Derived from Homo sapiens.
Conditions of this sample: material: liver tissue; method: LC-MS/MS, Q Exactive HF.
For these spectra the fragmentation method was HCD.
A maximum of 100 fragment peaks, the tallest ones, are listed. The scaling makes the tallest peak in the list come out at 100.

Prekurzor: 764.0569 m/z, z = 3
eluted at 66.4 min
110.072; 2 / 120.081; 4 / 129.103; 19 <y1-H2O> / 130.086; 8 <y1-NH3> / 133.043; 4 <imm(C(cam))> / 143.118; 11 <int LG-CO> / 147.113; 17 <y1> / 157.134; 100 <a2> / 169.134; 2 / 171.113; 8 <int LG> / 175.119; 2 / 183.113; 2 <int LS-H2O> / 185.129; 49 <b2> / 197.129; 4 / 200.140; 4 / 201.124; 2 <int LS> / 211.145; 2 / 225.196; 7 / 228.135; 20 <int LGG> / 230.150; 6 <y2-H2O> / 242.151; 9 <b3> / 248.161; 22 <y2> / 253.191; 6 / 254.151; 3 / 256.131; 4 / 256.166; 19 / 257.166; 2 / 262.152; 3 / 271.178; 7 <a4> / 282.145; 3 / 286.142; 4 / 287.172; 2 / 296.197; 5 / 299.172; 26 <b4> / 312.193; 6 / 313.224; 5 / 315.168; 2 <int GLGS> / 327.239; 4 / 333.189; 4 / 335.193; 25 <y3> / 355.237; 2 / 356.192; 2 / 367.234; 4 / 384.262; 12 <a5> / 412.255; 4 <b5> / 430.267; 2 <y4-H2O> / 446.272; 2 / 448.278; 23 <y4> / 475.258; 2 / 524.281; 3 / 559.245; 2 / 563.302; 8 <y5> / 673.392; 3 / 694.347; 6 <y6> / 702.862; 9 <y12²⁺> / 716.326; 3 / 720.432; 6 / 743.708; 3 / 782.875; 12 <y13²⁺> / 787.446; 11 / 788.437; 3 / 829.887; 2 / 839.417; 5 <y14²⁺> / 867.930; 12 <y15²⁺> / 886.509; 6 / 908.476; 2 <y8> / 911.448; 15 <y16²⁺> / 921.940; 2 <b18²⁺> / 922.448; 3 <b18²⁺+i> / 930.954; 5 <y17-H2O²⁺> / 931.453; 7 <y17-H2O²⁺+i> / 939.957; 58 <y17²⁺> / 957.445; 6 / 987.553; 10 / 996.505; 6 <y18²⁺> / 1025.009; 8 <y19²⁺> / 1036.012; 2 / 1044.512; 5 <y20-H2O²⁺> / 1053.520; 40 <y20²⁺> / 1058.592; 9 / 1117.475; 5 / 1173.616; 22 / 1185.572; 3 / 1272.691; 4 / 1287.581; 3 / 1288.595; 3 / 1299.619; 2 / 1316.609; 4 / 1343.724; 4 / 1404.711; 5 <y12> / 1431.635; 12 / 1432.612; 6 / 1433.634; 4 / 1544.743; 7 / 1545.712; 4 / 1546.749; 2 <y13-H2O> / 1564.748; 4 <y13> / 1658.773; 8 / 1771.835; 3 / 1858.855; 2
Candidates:
- ALGGLGSGIC[+57.0215]PNRETLMDLSTK - 99%
Molecular formula: C95H164N28O33S2
Calculated monoisotopic mass: 2289.1457 Da
Matched intensity: 69%
Protein match: Carbamoyl-phosphate synthase [ammonia], mitochondrial (CPS1, P31327)
Position in protein: 591-612
Species: Homo sapiens